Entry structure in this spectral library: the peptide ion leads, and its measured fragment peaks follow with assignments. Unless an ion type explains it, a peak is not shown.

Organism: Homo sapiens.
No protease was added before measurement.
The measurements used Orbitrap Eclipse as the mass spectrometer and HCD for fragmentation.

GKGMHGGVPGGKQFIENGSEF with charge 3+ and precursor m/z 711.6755
120.079(77.1) <imm. F>
166.085(59.3) <y1>
186.122(8.5) <b2>
199.070(4.9) <internal-SE-H2O>
217.080(9.3) <internal-SE>
225.131(4.1) <b3-H2O>
226.118(5.5) <b3-NH3>
243.141(4.4) <b3>
259.101(4.6) <internal-NGS>
277.118(47.8) <y2-H2O>
295.129(6.9) <y2>
362.683(6.2) <b8++>
421.171(4.7) <y4-H2O>
468.253(4.6) <internal-PGGKQ>
511.250(21.8) <b5>
587.310(8.3) <b13-H2O++>
596.297(5.5) <b13++>
596.793(6.9) <b13++ isotope>
625.295(13.2) <b7>
669.842(7.6) <b14++>
696.359(27.2) <a8>
706.343(14.0) <b8-H2O>
724.356(100.0) <b8>
790.903(11.6) <b16++>
791.403(14.5) <b16++ isotope>
839.396(6.4) <b17-NH3++>
847.931(6.2) <b17++>
910.938(11.8) <b19-H2O++>
911.446(17.0) <b19-NH3++>
919.955(13.3) <b19++>
975.484(7.0) <b20-H2O++>
975.967(13.7) <b20-NH3++>
984.464(18.7) <b20++>
1063.533(7.0) <b12>
Probability correct: 99%

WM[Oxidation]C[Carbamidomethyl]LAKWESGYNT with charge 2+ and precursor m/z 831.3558
136.074(74.1) <imm. Y>
159.090(100.0) <imm. W>
193.096(8.2) <internal-GY-CO>
200.138(15.8) <internal-AK>
216.097(47.3) <y2-H2O>
217.082(48.0) <y2-NH3>
221.092(11.9) <internal-GY>
234.107(40.9) <y2>
270.122(21.3) <b2-CH4SO>
278.112(20.2) <internal-YN>
334.121(65.5) <b2>
345.159(26.5) <internal-C[Carbamidomethyl]LA>
494.152(26.7) <b3>
607.230(17.2) <b4>
678.275(19.4) <b5>
788.362(14.4) <b6-H2O>
806.373(14.7) <b6>
822.356(33.7) <parent-H2O++>
822.845(17.9) <parent-NH3++>
984.442(18.4) <y8>
1055.486(24.3) <y9>
1121.496(23.6) <b8>
1265.568(19.6) <b10>
1311.589(17.9) <y11-NH3>
1328.579(28.1) <y11>
1428.594(21.7) <b11>
Probability correct: 99%